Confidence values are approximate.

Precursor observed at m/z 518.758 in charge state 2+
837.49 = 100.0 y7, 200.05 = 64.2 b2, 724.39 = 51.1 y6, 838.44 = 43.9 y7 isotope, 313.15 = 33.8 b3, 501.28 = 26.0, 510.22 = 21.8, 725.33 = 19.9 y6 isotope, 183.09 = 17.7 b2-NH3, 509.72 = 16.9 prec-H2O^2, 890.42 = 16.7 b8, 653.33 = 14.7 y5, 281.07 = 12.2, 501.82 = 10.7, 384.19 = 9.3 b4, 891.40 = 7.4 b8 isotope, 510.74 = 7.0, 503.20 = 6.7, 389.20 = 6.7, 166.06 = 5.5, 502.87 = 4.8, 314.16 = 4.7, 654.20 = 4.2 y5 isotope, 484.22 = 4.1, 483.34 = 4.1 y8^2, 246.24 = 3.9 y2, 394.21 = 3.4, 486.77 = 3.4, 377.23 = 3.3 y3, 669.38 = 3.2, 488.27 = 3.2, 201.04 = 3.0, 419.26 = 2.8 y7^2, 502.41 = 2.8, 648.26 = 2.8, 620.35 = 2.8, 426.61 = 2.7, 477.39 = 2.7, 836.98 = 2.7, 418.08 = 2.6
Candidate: AQLAEM(ox)MVK
Reliability: good, 90%
Other candidates: AQLAEMM(ox)VK - speculative, 5%
Elemental formula: C43H77N11O14S2
Calculated monoisotopic mass: 1035.5093 Da
Share of listed intensity explained: 74%
Backbone bonds with an ion: 7 of 8
Source protein: Clathrin heavy chain (AB1Y20_005212, A0AB34J4Q6)
Residues: 515-523

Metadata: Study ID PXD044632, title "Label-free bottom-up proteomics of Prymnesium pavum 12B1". The sample analysed here came from Prymnesium parvum. Sample conditions: strain: 12B1; material: lyophilized cell pellet; extract: tryptic peptides (urea/SDS lysate). For digestion, trypsin was used. Instrument and fragmentation method: Orbitrap Fusion, CID. Fragment masses are of low resolution, good to about 0.5 m/z.